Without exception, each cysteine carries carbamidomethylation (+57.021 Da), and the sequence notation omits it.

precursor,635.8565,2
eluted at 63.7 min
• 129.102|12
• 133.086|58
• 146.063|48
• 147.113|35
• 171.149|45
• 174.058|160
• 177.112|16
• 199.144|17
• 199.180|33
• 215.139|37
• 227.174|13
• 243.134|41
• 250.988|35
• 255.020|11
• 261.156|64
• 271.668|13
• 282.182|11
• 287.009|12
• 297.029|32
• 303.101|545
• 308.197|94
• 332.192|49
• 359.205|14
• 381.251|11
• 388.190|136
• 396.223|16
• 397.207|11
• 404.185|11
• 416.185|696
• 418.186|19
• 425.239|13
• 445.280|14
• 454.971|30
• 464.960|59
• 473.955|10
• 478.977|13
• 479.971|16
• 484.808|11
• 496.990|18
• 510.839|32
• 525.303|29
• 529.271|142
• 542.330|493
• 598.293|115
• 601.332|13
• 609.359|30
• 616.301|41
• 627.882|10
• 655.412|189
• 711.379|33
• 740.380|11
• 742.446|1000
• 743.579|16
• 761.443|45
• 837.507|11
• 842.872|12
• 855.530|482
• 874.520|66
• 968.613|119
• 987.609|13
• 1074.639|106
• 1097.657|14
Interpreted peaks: y_1 +K 147.113, y_2 +N 261.156, y_3 +A 332.192, y_4 +L 445.280, y_5 +P 542.330, y_5^2+ 271.668, y_6 +L 655.412, y_7 +S 742.446, y_8 +I 855.530, y_9 +L 968.613, y_9^2+ 484.808, y_10 +E 1097.657, b_1 +(+42.01)-M 174.058, b_2 +E 303.101, b_3 +L 416.185, b_4 +I 529.271, b_5 +S 616.301, y_1-H2O 129.102, y_5-NH3 525.303, b_5-H2O 598.293, b_6-H2O 711.379, a_1 146.063, a_3 388.190, int(LI-CO) 199.180, int(EL-CO) 215.139, int(LI) 227.174, int(EL) 243.134, int(PLA) 282.182, int(PLAN) 396.223
Putative IDs:
1. (+42.01)-MELISLPLANK (firm)
Mods: acetylation on the N-terminus
Explained intensity: 83%
Backbone bonds with an ion: 10 of 10
Precursor neutral mass: 1269.698 Da

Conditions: Sample organism: Homo sapiens. Fragmentation technique: HCD.